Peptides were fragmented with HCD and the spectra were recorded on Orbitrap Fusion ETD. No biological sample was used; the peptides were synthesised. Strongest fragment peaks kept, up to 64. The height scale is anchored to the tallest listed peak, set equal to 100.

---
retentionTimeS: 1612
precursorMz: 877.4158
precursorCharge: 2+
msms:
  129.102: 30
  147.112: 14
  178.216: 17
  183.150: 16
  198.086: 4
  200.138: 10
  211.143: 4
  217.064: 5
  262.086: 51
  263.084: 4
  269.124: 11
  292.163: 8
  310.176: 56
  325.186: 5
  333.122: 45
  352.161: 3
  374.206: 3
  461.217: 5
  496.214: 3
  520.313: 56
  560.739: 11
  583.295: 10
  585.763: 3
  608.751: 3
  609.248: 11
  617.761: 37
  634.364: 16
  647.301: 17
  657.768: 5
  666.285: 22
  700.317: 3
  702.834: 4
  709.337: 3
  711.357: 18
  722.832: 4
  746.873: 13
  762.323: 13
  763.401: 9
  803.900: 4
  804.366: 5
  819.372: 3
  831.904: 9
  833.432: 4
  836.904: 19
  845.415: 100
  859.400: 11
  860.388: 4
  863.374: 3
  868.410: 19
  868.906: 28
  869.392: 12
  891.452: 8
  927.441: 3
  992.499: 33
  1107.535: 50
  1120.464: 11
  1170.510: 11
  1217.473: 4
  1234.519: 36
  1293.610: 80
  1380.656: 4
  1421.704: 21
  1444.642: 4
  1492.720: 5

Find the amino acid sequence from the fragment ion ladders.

The precursor ion (m/z 877.4158, charge 2+) has a neutral mass of 1752.817 Da.

Take water plus a proton (19.018) as the start and read the y series from the C-terminus:
y1 147.112: +128.094 = K
y2 310.176: +163.064 = Y
y4 520.313: +210.137 = a gap consistent with L/I + P
y5 634.364: +114.051 = N
y6 763.401: +129.037 = E
y7 891.452: +128.051 = Q
y8 992.499: +101.047 = T
y9 1107.535: +115.036 = D
y10 1293.610: +186.075 = W
y11 1421.704: +128.094 = K
Last y ion to whole peptide (MH+): 332.12 = a gap (residues unknown)

The b-ion series, read from the N-terminus, with a start of 1.007 (one proton):
b2 262.086: +261.079 = a gap consistent with C(+57.02) + T, or M(+15.99) + N
b3 333.122: +71.036 = A
b4 461.217: +128.095 = K
b5 647.301: +186.084 = W
b6 762.323: +115.022 = D
b7 863.374: +101.051 = T
b9 1120.464: +257.090 = a gap consistent with C(+57.02) + P, or E + Q
b10 1234.519: +114.055 = N
b12 1444.642: +210.123 = a gap consistent with L/I + P
From the final b ion to the whole peptide (MH+ minus water): 291.17 = a gap consistent with K + Y

Combined: (261.079 Da)AKWDTQEN(210.123 Da)YK. These steps give only the mass of each gap.

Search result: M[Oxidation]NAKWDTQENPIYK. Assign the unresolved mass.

The gap of 261.079 is M[Oxidation]N, calculated 261.078.
The gap of 210.123 is PI, calculated 210.137.
The whole peptide comes to 1752.814 Da, against 1752.817 measured.

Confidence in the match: high, 99%
Peaks accounted for: y_1 at 147.112; y_2 at 310.176; y_4 at 520.313; y_5 at 634.364; y_6 at 763.401; y_7 at 891.452; y_8 at 992.499; y_9 at 1107.535; y_10 at 1293.610; y_11 at 1421.704; y_11²⁺ at 711.357; y_12 at 1492.720; y_12²⁺ at 746.873; y_13²⁺ at 803.900; b_2 at 262.086; b_3 at 333.122; b_4 at 461.217; b_5 at 647.301; b_6 at 762.323; b_7 at 863.374; b_8²⁺ at 496.214; b_9 at 1120.464; b_9²⁺ at 560.739; b_10 at 1234.519; b_10²⁺ at 617.761; b_11²⁺ at 666.285; b_12 at 1444.642; b_12²⁺ at 722.832; b_13²⁺ at 804.366; y_1-H2O at 129.102; y_2-H2O at 292.163; y_11-NH3²⁺ at 702.834; b_2-CH4SO at 198.086; b_3-CH4SO at 269.124; b_5-CH4SO at 583.295; b_8-CH4SO at 927.441; b_10-CH4SO at 1170.510; b_10-NH3 at 1217.473; b_10-H2O²⁺ at 608.751; b_10-NH3²⁺ at 609.248; b_11-NH3²⁺ at 657.768; b_12-CH4SO at 1380.656; precursor-CH4SO²⁺ at 845.415; precursor-H2O²⁺ at 868.410; precursor-NH3²⁺ at 868.906; PI-CO internal at 183.150; AK internal at 200.138; PI internal at 211.143; NPI internal at 325.186; PIY internal at 374.206; b_2 13C at 263.084